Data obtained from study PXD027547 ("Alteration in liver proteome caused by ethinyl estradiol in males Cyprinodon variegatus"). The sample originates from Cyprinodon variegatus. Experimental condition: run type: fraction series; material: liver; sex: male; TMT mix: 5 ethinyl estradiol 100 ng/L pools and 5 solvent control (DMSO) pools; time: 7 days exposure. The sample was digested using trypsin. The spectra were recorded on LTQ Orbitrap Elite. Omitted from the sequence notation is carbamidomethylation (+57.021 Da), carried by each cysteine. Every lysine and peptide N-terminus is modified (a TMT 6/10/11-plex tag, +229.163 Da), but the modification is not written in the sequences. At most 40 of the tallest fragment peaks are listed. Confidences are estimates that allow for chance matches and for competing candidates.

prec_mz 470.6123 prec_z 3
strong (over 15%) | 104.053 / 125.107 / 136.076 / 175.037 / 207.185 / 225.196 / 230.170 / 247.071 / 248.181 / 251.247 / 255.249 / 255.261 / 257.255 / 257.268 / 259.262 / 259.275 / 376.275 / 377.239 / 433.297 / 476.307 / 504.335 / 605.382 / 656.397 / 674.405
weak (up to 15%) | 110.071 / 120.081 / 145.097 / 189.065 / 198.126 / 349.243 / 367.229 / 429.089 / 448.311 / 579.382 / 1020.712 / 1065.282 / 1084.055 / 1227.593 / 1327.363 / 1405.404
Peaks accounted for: 104.053 immonium M; 120.081 immonium F; 230.170 tag ion; 349.243 a1; 376.275 y1; 377.239 b1; 433.297 y2; 448.311 a2; 476.307 b2; 504.335 y3; 605.382 y4; 656.397 b4-18; 674.405 b4
Assignment: FVPTMTAGK, very high, 99%
Modifications: only the fixed ones
Precursor error: -0.2 ppm
Precursor neutral mass: 1408.815 Da